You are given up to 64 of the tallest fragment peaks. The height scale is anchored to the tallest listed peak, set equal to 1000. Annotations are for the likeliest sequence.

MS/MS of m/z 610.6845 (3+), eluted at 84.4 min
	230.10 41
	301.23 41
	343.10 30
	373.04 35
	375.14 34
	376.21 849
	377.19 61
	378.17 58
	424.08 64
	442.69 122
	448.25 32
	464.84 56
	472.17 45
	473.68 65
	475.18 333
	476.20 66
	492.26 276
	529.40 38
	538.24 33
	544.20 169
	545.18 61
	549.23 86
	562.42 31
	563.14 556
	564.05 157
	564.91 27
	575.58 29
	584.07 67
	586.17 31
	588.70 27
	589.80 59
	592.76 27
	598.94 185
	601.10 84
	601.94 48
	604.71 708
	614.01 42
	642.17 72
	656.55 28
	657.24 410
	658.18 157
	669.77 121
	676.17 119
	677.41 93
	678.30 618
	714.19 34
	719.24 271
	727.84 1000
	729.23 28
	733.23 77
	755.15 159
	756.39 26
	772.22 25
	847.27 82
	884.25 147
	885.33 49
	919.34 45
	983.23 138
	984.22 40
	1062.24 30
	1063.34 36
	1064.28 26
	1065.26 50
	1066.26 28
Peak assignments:
y1 376.21
y2 475.18
y4 733.23
y5 847.27
y6²⁺ 473.68
y7²⁺ 538.24
b4 642.17
b5 755.15
b6 884.25
b6²⁺ 442.69
b7 983.23
b7²⁺ 492.26
b8²⁺ 549.23
b10²⁺ 678.30
b11²⁺ 727.84
b10-H2O²⁺ or b10-NH3²⁺ 669.77
b11-H2O²⁺ or b11-NH3²⁺ 719.24
y1 13C 377.19
y2 13C 476.20
b6 13C 885.33
b7 13C 984.22
Candidate: (+229.16)-NANLIEVNEEVK(+229.16) - almost certain
Molecular formula: C74[13C]8H138N18[15N]2O26; Calculated monoisotopic mass: 1829.0300 Da; Error: +0.9 ppm; Bond coverage: 7 of 11; Protein match: Vacuolar fusion protein CCZ1 homolog (Ccz1, Q8C1Y8); Organism: Mus musculus; Observed mass: 1829.032 Da

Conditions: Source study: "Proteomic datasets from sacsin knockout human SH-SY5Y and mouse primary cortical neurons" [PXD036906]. Origin (species): Mus musculus. For digestion, trypsin was used. The fragments were produced by CID. The fragment scans are low resolution (about ±0.5 m/z).